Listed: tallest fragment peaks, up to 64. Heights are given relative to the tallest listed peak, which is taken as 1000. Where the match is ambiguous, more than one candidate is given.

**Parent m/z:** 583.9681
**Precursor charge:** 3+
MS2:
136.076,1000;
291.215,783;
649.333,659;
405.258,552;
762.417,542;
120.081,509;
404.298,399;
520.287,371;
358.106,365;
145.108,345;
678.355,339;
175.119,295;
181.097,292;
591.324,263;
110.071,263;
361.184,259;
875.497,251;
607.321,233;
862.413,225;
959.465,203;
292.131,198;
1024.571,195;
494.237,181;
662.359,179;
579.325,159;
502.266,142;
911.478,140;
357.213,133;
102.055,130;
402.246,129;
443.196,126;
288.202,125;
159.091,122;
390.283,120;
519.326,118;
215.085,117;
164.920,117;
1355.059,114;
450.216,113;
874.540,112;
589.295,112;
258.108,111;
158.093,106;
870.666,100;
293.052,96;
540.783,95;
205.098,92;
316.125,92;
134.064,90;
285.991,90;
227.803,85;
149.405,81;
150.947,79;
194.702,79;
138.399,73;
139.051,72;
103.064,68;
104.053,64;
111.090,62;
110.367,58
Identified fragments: 102.06 = immonium E; 136.08 = immonium Y; 145.11 = tag ion; 158.09 = y1-NH3; 175.12 = y1; 181.10 = y3^2+; 361.18 = y3; 494.24 = b3; 579.33 = a4; 589.30 = y5; 607.32 = b4; 678.36 = b5; 862.41 = y7; 959.47 = y8
Sequences that fit:
1. (itraq4)-EYGIALPC(cam)LLDADR (confidence 99%)
PTMs: an iTRAQ 4-plex tag on the N-terminus and carbamidomethylation on C8
Calculated mass: 1748.8889 Da
Cleavages seen: 8 of 13
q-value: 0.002
Protein match: NEDD8 ultimate buster 1 (Nub1, P54729)
Location: 251-264
Protein's organism: Mus musculus

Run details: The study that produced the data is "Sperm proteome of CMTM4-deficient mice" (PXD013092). Derived from Mus musculus. The sample: material: sperm; itraq mix: Cmtm4 knockout and wild type. Digestion: trypsin. The instrument in this experiment was Q Exactive.